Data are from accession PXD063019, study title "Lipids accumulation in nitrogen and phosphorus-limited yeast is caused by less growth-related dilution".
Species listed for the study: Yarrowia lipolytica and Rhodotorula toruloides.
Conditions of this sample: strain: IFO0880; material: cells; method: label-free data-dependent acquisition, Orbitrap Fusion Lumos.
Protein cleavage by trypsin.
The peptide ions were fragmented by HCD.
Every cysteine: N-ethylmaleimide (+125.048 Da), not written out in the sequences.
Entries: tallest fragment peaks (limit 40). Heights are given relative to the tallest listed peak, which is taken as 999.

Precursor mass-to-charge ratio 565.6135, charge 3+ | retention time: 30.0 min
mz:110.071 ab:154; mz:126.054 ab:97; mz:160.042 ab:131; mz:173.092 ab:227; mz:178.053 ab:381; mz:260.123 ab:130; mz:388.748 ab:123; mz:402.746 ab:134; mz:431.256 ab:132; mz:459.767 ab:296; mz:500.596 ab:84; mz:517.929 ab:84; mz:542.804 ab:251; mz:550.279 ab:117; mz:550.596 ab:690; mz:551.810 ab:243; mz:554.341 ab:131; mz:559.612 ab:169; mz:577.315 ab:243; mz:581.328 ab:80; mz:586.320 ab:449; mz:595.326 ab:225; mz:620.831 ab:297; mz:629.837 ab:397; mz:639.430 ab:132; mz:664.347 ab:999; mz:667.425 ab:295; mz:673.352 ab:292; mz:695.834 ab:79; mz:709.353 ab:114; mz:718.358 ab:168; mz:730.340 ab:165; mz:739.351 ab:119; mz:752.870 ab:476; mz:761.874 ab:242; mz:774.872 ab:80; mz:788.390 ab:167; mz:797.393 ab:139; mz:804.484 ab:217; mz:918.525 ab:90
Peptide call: RVLGQLHGGPSSCSAT, very strong
Calculated mass: 1693.8206 Da
Matched intensity: 45%
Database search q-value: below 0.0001
Neutral mass: 1693.819 Da
Ion assignments: 554.34 is b5; 667.43 is b6; 804.48 is b7; 402.75 is b7^2; 431.26 is b8^2; 918.53 is b9; 459.77 is b9^2; 551.81 is b11^2; 595.33 is b12^2; 709.35 is b13^2; 752.87 is b14^2; 788.39 is b15^2; 173.09 is y2-H2O; 260.12 is y3-H2O; 542.80 is b11-H2O^2; 586.32 is b12-H2O^2; 639.43 is a6; 559.61 is prec-H2O^3; 110.07 is immonium H